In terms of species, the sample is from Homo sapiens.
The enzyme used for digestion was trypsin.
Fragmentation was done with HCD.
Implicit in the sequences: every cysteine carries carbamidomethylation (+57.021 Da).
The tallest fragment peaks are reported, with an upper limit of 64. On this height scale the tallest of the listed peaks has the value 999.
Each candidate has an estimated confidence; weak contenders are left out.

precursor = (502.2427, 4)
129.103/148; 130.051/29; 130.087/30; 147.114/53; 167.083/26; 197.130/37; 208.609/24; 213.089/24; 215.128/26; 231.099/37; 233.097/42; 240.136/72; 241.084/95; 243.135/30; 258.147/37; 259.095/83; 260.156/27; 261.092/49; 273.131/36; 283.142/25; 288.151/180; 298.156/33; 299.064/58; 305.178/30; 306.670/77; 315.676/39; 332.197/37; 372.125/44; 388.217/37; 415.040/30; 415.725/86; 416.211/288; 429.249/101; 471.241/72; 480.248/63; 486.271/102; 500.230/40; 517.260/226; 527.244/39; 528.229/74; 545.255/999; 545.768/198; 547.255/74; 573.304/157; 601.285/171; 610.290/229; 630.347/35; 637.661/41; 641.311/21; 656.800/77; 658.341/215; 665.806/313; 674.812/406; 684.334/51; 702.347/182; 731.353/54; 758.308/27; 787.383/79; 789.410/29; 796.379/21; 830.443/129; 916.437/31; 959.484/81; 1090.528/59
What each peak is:
y1-H2O: 129.103
y1-NH3: 130.087
y1: 147.114
b3++: 208.609
y4++: 215.128
int. EE-CO: 231.099
int. EM-CO: 233.097
int. EE-H2O: 241.084
int. EI: 243.135
y2-NH3: 258.147
int. EE: 259.095
a2: 260.156
int. EM: 261.092
b4++: 273.131
int. PGQ: 283.142
b2: 288.151
y3: 332.197
a3: 388.217
y8++: 415.725
b3: 416.211
y4: 429.249
y9-H2O++: 471.241
y9++: 480.248
y5: 486.271
a4: 517.260
b4-H2O: 527.244
b4-NH3: 528.229
b4: 545.255
y10++: 545.768
y6: 573.304
y11-H2O++: 601.285
y11++: 610.290
a5: 630.347
b5-NH3: 641.311
b5: 658.341
y12-H2O++: 665.806
y12++: 674.812
y7-H2O: 684.334
y7: 702.347
y13++: 731.353
b6: 787.383
y8: 830.443
y9: 959.484
y10: 1090.528
Rank 1: RMQEIEEMEKESGPGQK
Assignment confidence: 99%
PTMs: none; Elemental formula: C81H136N24O31S2; Theoretical neutral mass: 2004.9245 Da; Precursor mass error: +8.6 ppm; Intensity explained: 87%; Backbone bonds with an ion: 14 of 16; Protein match: SRSF protein kinase 1 (SRPK1, Q96SB4); Location: 285-301; Measured neutral mass: 2004.942 Da; Stretches of unproven order: R1-M2, G15-Q16